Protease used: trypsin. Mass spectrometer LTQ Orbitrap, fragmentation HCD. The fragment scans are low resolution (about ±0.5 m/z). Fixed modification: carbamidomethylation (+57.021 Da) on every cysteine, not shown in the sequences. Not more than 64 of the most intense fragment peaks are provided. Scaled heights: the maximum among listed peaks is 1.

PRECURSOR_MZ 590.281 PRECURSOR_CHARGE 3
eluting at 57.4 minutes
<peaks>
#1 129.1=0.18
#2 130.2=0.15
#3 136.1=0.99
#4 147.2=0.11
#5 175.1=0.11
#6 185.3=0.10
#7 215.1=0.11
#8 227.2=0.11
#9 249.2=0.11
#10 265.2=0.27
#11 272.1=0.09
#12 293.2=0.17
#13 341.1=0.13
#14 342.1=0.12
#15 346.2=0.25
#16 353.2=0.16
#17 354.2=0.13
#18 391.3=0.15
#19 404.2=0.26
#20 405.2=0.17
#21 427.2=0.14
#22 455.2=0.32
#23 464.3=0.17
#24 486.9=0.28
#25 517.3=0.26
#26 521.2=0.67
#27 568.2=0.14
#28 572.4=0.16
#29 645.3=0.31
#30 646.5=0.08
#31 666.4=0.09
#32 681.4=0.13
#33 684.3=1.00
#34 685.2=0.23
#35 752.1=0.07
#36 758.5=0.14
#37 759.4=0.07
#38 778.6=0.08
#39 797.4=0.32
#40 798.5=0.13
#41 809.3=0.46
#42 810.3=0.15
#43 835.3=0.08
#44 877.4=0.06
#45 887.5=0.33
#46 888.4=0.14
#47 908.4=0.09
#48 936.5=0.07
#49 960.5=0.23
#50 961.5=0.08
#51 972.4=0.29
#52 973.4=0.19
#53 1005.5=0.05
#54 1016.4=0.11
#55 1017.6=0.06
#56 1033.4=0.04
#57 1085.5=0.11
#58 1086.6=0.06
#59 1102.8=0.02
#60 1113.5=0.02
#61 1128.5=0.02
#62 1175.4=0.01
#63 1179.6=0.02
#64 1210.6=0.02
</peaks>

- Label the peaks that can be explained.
  175.1 [y1]; 464.3 [y4]; 521.2 [y5]; 684.3 [y6]; 797.4 [y7]; 960.5 [y8]; 455.2 [b4]; 681.4 [b6]; 341.1 [b6^2+]; 809.3 [b7]; 972.4 [b8]; 486.9 [b8^2+]; 1085.5 [b9]; 346.2 [y3-NH3]; 666.4 [y6-H2O]; 136.1 [imm Y]; 685.2 [y6 iso1]; 798.5 [y7 iso1]; 810.3 [b7 iso1]; 961.5 [y8 iso1]; 973.4 [b8 iso1]; 1086.6 [b9 iso1]

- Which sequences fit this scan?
  M[Oxidation]HGLPEQYLYGTSTR
P(correct): 0.99

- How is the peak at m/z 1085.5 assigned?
  The m/z 1085.5 peak is b9, meaning the first 9 residues (MHGLPEQYL), charge 1+.